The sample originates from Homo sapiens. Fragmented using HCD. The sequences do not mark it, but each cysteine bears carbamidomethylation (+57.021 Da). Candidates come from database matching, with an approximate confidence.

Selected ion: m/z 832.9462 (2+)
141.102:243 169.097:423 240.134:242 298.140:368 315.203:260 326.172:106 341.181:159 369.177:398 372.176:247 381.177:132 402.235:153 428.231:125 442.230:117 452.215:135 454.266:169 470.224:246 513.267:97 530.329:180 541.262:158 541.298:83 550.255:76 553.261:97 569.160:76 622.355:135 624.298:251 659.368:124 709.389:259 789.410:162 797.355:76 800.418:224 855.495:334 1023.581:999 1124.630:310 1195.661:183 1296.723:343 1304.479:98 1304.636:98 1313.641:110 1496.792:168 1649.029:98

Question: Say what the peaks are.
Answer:
315.203 y3
402.235 y4
530.329 y5
659.368 y6
855.495 y8
1023.581 y10
1124.630 y11
1195.661 y12
1296.723 y13
1496.792 y15
169.097 b2
240.134 b3
369.177 b4
470.224 b5
541.262 b6
452.215 b5-H2O
624.298 b7-H2O
141.102 a2
341.181 a4
442.230 a5
513.267 a6
298.140 int(PAE)
326.172 int(PVE)
454.266 int(PVEK)
541.298 int(PVEKS)
622.355 int(PAPVEK)

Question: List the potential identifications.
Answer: APAETATPAPVEKSPAK (99%)

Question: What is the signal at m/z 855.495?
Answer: The ion at m/z 855.495 is y8, corresponding to the last 8 residues (PVEKSPAK), charge 1+.

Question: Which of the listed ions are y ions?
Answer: y3, y4, y5, y6, y8, y10, y11, y12, y13 and y15.